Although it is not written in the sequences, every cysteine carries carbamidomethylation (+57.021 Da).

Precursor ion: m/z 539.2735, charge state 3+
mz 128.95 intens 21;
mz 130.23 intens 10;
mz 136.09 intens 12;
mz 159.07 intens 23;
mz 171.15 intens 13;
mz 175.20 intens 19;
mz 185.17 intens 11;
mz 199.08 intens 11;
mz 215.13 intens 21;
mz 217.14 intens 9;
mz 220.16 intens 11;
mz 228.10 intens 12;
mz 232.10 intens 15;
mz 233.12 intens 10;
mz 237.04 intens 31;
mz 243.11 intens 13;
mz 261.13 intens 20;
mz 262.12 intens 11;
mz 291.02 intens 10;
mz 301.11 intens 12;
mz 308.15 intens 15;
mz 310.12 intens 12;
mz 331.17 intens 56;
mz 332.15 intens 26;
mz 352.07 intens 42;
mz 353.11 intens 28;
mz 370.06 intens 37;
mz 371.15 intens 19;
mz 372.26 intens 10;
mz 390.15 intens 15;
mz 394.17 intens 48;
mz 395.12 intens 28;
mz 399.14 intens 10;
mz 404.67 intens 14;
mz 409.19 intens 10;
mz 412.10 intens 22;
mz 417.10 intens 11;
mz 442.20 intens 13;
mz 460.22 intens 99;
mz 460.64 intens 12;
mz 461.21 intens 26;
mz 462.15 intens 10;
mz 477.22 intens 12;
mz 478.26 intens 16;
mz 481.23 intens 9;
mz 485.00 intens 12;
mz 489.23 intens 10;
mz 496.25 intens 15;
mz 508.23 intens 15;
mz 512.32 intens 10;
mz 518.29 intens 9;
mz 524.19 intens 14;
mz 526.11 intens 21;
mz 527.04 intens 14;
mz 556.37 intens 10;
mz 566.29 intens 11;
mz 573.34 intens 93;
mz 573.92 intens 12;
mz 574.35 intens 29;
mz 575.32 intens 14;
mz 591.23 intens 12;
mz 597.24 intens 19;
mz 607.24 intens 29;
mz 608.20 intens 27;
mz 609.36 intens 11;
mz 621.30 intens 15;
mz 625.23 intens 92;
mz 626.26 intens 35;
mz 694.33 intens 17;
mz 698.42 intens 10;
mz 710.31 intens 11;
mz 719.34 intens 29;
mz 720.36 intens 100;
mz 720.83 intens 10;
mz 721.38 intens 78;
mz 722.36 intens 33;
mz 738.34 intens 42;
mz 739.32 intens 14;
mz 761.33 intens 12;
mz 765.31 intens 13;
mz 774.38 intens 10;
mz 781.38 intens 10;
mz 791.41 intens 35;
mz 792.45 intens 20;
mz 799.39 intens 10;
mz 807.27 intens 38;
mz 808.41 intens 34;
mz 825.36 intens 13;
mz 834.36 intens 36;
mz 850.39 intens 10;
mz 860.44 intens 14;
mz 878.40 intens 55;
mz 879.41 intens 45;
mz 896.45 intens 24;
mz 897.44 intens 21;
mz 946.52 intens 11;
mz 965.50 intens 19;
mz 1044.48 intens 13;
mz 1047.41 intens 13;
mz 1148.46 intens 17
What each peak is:
  175.20 y1 +R
  232.10 y2 +G
  331.17 y3 +V
  460.22 y4 +E
  573.34 y5 +L
  720.36 y6 +F
  791.41 y7 +A
  878.40 y8 +S
  237.04 b2 +VH
  409.19 b4 +GD
  625.23 b6 +SE
  738.34 b7 +I
  370.06 b7(2+)
  825.36 b8 +S
  896.45 b9 +A
  215.13 y2-NH3
  442.20 y4-H2O
  607.24 b6-H2O
  597.24 a6
  496.25 b5 or y9(2+)
  626.26 b6 iso1
  739.32 b7 iso1
  792.45 y7 iso1
Best candidate: VHGDSEISAFLEVGR (near certain, 99%)
Chemical formula: C70H110N20O24 | Calculated mass: 1614.8002 Da | Bond coverage: 11 of 14 | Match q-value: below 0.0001 | Species: Trichodesmium erythraeum | Order not shown by the fragments: V1-H2, G3-D4, S5-E6

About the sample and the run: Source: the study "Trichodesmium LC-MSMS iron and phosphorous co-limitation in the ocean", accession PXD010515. Sample: Trichodesmium erythraeum IMS101. Sample conditions: strain: IMS101. Protein cleavage by trypsin. MS instrument: Orbitrap Fusion. The fragment scans are low resolution (about ±0.5 m/z).